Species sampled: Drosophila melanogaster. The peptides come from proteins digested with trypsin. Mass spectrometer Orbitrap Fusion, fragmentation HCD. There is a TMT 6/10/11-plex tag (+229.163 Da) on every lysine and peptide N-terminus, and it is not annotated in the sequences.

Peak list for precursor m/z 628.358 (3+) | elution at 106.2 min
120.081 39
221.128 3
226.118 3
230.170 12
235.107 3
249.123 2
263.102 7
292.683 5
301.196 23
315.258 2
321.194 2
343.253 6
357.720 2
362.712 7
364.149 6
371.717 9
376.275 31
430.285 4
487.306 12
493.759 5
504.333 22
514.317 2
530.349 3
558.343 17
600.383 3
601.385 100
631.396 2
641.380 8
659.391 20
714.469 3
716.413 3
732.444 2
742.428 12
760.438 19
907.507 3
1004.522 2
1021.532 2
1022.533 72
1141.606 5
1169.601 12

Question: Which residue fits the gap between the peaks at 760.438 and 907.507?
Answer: The gap comes to 147.069. The residue that fits is phenylalanine (F), residue mass 147.068.

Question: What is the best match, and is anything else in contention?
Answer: ISGATTFDFIPQK (99%)

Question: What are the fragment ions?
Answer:
mz,ion
120.081,imm F
221.128,internal TF-CO
226.118,internal PQ
230.170,tag ion
235.107,internal FD-CO
249.123,internal TF
263.102,internal FD
292.683,y3-NH3 2+
301.196,y3 2+
315.258,a1
343.253,b1
364.149,internal TFD
376.275,y1
430.285,b2
487.306,b3
504.333,y2
530.349,a4
558.343,b4
601.385,y3
631.396,a5
641.380,b5-H2O
659.391,b5
714.469,y4
732.444,a6
742.428,b6-H2O
760.438,b6
907.507,b7
1004.522,b8-H2O
1022.533,b8
1141.606,a9
1169.601,b9

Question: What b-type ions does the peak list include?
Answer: b1, b2, b3, b4, b5, b6, b7, b8 and b9.